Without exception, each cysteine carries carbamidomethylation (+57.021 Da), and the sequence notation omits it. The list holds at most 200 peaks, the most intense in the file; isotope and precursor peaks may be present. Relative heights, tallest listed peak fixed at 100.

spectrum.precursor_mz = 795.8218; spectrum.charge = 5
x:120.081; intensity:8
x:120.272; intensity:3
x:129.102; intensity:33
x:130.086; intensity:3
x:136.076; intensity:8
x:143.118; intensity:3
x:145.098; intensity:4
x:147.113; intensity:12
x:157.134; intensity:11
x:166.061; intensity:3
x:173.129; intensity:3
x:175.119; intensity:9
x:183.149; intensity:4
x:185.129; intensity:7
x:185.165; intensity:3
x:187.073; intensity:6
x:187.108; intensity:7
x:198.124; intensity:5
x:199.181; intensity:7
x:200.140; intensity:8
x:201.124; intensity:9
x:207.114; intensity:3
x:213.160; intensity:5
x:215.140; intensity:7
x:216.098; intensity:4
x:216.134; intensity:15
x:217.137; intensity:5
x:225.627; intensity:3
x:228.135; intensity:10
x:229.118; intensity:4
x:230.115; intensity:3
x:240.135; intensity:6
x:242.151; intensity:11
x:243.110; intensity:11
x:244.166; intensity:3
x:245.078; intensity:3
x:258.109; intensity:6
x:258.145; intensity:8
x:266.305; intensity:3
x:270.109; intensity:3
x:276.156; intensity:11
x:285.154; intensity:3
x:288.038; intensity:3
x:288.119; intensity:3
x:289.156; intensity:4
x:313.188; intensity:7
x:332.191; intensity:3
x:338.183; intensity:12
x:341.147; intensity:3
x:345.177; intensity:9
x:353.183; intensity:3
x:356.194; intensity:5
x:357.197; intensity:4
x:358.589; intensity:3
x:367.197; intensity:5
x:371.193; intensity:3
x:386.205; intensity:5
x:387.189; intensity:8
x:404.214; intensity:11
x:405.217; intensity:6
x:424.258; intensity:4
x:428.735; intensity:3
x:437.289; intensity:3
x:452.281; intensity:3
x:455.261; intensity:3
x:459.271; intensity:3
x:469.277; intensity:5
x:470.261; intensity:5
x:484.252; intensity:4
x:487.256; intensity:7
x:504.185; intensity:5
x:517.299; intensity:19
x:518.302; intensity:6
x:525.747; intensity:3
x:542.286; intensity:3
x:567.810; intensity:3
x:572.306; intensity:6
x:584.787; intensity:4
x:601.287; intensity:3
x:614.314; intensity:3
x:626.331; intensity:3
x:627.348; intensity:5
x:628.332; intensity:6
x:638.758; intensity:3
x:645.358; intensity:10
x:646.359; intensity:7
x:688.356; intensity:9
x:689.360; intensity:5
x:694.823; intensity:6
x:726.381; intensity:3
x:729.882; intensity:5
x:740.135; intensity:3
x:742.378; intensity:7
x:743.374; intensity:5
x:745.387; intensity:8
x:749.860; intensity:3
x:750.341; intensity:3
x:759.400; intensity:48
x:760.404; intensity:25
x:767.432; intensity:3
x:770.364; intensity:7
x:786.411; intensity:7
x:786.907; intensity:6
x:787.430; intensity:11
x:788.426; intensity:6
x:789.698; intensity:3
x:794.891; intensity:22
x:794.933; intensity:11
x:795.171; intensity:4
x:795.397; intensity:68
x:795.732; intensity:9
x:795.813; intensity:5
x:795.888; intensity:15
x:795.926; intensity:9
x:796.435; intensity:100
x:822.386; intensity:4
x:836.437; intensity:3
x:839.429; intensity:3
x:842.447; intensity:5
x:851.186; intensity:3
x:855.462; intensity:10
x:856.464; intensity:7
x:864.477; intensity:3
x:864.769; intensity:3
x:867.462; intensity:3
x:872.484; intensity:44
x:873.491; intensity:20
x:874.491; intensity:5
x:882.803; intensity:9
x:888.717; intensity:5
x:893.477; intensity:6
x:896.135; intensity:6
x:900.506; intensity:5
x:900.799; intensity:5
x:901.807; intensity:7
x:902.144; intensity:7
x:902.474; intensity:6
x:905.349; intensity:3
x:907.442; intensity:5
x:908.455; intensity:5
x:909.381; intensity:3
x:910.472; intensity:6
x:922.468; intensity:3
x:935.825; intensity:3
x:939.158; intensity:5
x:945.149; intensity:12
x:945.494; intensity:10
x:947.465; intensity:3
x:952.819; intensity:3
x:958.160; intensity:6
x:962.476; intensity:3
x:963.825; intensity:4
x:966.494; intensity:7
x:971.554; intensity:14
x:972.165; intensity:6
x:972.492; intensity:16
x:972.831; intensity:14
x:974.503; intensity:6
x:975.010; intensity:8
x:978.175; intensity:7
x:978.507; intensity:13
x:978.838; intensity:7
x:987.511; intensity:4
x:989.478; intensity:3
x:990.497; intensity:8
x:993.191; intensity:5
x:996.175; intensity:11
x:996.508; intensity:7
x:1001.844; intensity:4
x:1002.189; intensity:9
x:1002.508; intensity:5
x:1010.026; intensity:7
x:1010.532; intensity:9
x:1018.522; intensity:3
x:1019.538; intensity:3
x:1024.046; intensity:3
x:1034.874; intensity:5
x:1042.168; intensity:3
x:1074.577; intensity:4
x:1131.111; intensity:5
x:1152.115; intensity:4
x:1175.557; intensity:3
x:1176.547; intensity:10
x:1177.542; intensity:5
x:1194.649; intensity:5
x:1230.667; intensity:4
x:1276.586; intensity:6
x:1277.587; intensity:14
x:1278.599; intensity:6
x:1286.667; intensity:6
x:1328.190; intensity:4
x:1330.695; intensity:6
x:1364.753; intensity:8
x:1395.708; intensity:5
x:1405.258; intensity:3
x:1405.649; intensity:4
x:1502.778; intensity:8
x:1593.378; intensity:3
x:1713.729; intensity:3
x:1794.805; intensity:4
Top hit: SKENISLLEKEREDLYAKIQAGEGETAVLNQLQEK isolated at M+1 (probable)
Modifications: none | Molecular formula: C171H285N47O61 | Theoretical neutral mass: 3973.0644 Da | From protein: Early endosome antigen 1 (EEA1, Q15075) | Organism: Homo sapiens | Observed mass: 3974.073 Da (M+1 peak) | Order taken from the database: S1-K2, S6-E9, K10-E11, R12-D14, L15-Y16, K18-Q20, A21-G22, E23-T26
Peaks accounted for:
y1-H2O 129.102
y1-NH3 130.086
Imm-Y 136.076
y1 147.113
b2-H2O 198.124
b2 216.134
b2 isotope 217.137
b4^2+ 230.115
internal AGE 258.109
y2-H2O 258.145
internal GET-H2O 270.109
y2 276.156
internal GET 288.119
internal IQA 313.188
b3 345.177
internal LNQ 356.194
y6-H2O^2+ 371.193
y3-H2O 386.205
y3-NH3 387.189
y3 404.214
y3 isotope 405.217
internal VLNQ 455.261
internal LNQL 469.277
internal NQLQ 484.252
y4 517.299
y4 isotope 518.302
b5 572.306
y5-H2O 627.348
y5-NH3 628.332
y5 645.358
y5 isotope 646.359
y13^2+ 729.882
y6-NH3 742.378
y6-NH3 isotope 743.374
y6 759.400
y6 isotope 760.404
b14^2+ 836.437
y7-NH3 855.462
y7-NH3 isotope 856.464
y7 872.484
y7 isotope 873.491
y7 2nd isotope 874.491
y24^3+ 901.807
y24^3+ isotope 902.144
y24^3+ 2nd isotope 902.474
y8 971.554
b16^2+ 974.503
b16^2+ isotope 975.010
b26^3+ 978.175
b26^3+ isotope 978.507
b26^3+ 2nd isotope 978.838
y26^3+ 987.511
b27^3+ 1001.844
b17^2+ 1010.026
b17^2+ isotope 1010.532
b28^3+ 1034.874
y21^2+ 1152.115
b20^2+ 1194.649

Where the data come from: Material from Homo sapiens was analysed. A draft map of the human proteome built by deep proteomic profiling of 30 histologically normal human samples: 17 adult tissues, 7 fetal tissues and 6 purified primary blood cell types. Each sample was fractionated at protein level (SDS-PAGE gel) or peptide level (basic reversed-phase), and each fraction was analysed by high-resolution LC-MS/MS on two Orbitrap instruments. Conditions of this sample: clinical group: histologically normal; time: fetal; material: liver; extract: basic reversed-phase peptide fractionation; method: basic reversed-phase fractionation, LTQ Orbitrap Elite; fraction: 09. Proteolysis was carried out with trypsin. Fragmentation was done with HCD.